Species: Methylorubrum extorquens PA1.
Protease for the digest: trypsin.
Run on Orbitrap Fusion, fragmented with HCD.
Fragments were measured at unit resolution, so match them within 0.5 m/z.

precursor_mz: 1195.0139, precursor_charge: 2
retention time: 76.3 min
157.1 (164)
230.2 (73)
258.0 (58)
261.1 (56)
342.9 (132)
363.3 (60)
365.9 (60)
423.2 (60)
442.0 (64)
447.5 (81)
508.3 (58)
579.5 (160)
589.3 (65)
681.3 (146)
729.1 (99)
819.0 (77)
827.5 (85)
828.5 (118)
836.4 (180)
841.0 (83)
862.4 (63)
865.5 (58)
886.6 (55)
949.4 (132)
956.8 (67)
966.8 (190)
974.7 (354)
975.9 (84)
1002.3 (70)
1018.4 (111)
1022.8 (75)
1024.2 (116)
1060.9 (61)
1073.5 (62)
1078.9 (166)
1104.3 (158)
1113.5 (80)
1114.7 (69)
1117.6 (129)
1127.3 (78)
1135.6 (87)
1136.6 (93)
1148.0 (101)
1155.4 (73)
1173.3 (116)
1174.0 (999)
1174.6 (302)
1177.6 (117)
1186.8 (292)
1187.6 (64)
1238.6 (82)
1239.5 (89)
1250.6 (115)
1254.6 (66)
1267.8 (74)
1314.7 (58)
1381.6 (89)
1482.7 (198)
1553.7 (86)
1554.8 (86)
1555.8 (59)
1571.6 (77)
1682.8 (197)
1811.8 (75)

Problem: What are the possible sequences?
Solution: (carb)-IGEVHEGAATMDWMEQEQER 90%

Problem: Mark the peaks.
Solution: [(974.7, "y16++"), (1482.7, "y11"), (1682.8, "b15-H2O"), (836.4, "b8"), (157.1, "b1"), (579.5, "b5"), (949.4, "y7"), (1024.2, "y17++"), (1250.6, "y9"), (1381.6, "y10"), (1135.6, "y8"), (1553.7, "y12"), (1554.8, "y12 M+1"), (1571.6, "b14"), (1811.8, "b16-NH3"), (1254.6, "b12")]